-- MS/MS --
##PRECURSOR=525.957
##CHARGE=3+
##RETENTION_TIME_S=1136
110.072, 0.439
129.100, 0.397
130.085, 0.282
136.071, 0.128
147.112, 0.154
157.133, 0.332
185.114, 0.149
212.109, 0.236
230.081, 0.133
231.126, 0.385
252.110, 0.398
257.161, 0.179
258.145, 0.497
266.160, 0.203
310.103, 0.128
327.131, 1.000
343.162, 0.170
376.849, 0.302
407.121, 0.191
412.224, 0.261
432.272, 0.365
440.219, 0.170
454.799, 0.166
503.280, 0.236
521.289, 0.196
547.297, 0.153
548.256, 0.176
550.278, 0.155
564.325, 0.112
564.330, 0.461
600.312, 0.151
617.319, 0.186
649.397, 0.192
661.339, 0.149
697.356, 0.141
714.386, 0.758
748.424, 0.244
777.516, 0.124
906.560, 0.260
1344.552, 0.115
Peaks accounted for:
internal-PND: 327.131
y6: 714.386
y2-NH3: 258.145
immonium H: 110.072
y1-H2O: 129.100
b4-H2O: 432.272
a2: 157.133
y1-NH3: 130.085
y4: 503.280
y5: 617.319
y2-H2O: 257.161
internal-NDL: 343.162
y1: 147.112
b5-NH3: 547.297
y6-NH3: 697.356
b5: 564.325
Best candidate: AIKHNLANPNDLQK 90%
Modified residues: none
Theoretical neutral mass: 1574.8529 Da
Backbone bonds with an ion: 5 of 13
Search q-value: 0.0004
Protein match: Dihydrolipoamide dehydrogenase/glutathione oxidoreductase and related enzymes (Cgl2003, Q8NP23)
Residues: 331-344
Observed mass: 1574.849 Da
Stretches of unproven order: A1-N5, L6-N8, D11-Q13

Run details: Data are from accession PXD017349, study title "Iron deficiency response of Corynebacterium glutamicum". Sampled organism(s): Corynebacterium glutamicum ATCC 13032. Sample details: strain: ATCC 13032; genotype: wild type; material: cells; medium: glucose minimal medium; time: late exponential phase; treatment: regular iron; dose: 36 µM iron. The digest was prepared with trypsin. Instrument used: TripleTOF 6600.